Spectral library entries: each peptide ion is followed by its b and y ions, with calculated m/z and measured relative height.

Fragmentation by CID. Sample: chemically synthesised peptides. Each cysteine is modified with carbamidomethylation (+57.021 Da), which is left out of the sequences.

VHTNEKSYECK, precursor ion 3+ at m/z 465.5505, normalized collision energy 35
[147.113,4][y1+] [226.616,2][b4++] [237.135,21][b2+]
[300.128,2][y4++] [307.143,18][y2+] [338.182,5][b3+]
[343.644,4][y5++] [355.185,3][b6++] [398.701,6][b7++]
[407.692,6][y6++] [436.186,10][y3+] [452.225,8][b4+]
[472.213,1][y7++] [480.233,2][b8++] [529.235,13][y8++]
[544.754,17][b9++] [579.758,100][y9++] [581.268,30][b5+]
[599.249,10][y4+] [624.769,44][b10++] [648.288,17][y10++]
[686.281,17][y5+] [709.363,5][b6+]

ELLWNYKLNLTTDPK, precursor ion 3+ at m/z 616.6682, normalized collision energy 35
[243.134,5][b2+] [244.166,36][y2+] [337.690,9][y6++]
[356.218,3][b3+] [359.193,2][y3+] [394.711,4][y7++]
[451.253,2][y8++] [460.240,10][y4+] [515.301,12][y9++]
[530.795,2][b8++] [542.297,3][b4+] [561.288,37][y5+]
[596.832,46][y10++] [644.358,3][b10++] [653.854,100][y11++]
[656.340,2][b5+] [674.372,10][y6+] [694.882,1][b11++]
[746.893,83][y12++] [788.415,11][y7+] [802.920,32][b13++]
[803.435,80][y13++] [819.404,3][b6+] [901.499,2][y8+]

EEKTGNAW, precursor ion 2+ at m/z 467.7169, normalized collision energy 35
[205.097,100][y1+] [259.092,4][b2+] [276.134,47][y2+]
[338.674,1][y6++] [365.672,4][b7++] [387.187,4][b3+]
[390.177,4][y3+] [447.199,9][y4+] [548.246,16][y5+]
[659.299,10][b6+] [676.341,16][y6+] [730.337,15][b7+]

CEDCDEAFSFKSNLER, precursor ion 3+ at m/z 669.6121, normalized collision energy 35
[290.081,5][b2+] [373.711,2][y6++] [405.107,4][b3+]
[417.246,1][y3+] [447.246,3][y7++] [490.762,10][y8++]
[531.289,3][y4+] [564.296,9][y9++] [565.138,2][b4+]
[599.814,16][y10++] [618.321,11][y5+] [664.336,23][y11++]
[680.165,1][b5+] [721.849,10][y12++] [738.774,1][b12++]
[746.416,4][y6+] [795.795,2][b13++] [801.865,23][y13++]
[809.208,2][b6+] [859.378,100][y14++] [880.245,2][b7+]
[893.484,2][y7+] [923.899,9][y15++] [980.516,3][y8+]
[1027.313,1][b8+] [1127.584,1][y9+]

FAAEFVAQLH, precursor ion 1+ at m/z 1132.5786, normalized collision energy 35
[397.219,4][y3+] [419.193,5][b4+] [468.257,16][y4+]
[566.261,6][b5+] [567.325,9][y5+] [665.329,19][b6+]
[714.393,21][y6+] [736.366,21][b7+] [843.436,7][y7+]
[864.425,45][b8+] [914.473,13][y8+] [977.509,100][b9+]
[985.510,2][y9+]

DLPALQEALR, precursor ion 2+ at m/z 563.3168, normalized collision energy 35
[229.118,2][b2+] [288.203,2][y2+] [397.208,1][b4+]
[449.261,100][y8++] [488.283,3][y4+] [505.803,1][y9++]
[510.292,4][b5+] [616.341,5][y5+] [638.351,1][b6+]
[729.425,2][y6+] [800.462,2][y7+] [838.430,2][b8+]
[897.515,10][y8+] [951.515,2][b9+]

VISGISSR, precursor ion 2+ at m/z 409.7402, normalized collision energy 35
[175.119,1][y1+] [213.160,31][b2+] [262.151,2][y2+]
[300.192,4][b3+] [303.664,2][y6++] [349.183,8][y3+]
[357.213,2][b4+] [462.267,3][y4+] [470.297,6][b5+]
[519.289,7][y5+] [606.321,100][y6+] [719.405,1][y7+]

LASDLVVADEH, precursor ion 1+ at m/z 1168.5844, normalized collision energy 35
[387.187,12][b4+] [400.146,11][y3+] [471.183,83][y4+]
[500.271,16][b5+] [570.252,100][y5+] [599.340,59][b6+]
[669.320,33][y6+] [698.408,50][b7+] [769.445,42][b8+]
[782.404,76][y7+] [884.472,77][b9+] [897.431,20][y8+]
[984.463,57][y9+] [1013.515,86][b10+] [1055.500,6][y10+]

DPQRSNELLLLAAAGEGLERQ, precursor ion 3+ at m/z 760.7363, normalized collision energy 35
[303.178,3][y2+] [432.220,4][y3+] [545.304,2][y4+]
[584.279,3][b5+] [602.326,7][y5+] [614.338,1][y12++]
[640.354,4][b11++] [675.872,8][b12++] [711.391,18][b13++]
[731.368,4][y6+] [746.910,19][b14++] [775.420,4][b15++]
[788.390,11][y7+] [839.942,11][b16++] [859.427,3][y8+]
[868.452,7][b17++] [924.994,12][b18++] [930.464,2][y9+]
[989.516,13][b19++] [1067.566,100][b20++]